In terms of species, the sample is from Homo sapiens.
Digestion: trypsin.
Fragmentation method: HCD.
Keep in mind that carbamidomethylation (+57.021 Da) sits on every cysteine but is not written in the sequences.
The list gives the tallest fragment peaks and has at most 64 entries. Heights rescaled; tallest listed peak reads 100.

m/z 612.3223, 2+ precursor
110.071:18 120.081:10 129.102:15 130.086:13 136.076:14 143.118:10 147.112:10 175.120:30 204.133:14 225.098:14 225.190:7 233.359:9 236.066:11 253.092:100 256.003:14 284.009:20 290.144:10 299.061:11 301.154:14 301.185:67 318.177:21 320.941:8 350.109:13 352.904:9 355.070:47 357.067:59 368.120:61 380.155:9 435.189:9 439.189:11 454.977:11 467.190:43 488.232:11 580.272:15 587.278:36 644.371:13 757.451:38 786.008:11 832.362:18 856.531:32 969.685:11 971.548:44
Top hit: DHDVIVNINGK
P(correct): 99%
Mods: none
Formula: C52H86N16O18
Calculated monoisotopic mass: 1222.6306 Da
Share of listed intensity explained: 51%
Stretches of unproven order: D1-H2, V6-I8
Fragment annotation: 147.112 y1, 204.133 y2, 318.177 y3, 644.371 y6, 757.451 y7, 856.531 y8, 971.548 y9, 253.092 b2, 368.120 b3, 467.190 b4, 580.272 b5, 129.102 y1-H2O, 130.086 y1-NH3, 301.154 y3-NH3, 350.109 b3-H2O, 225.098 a2, 110.071 imm H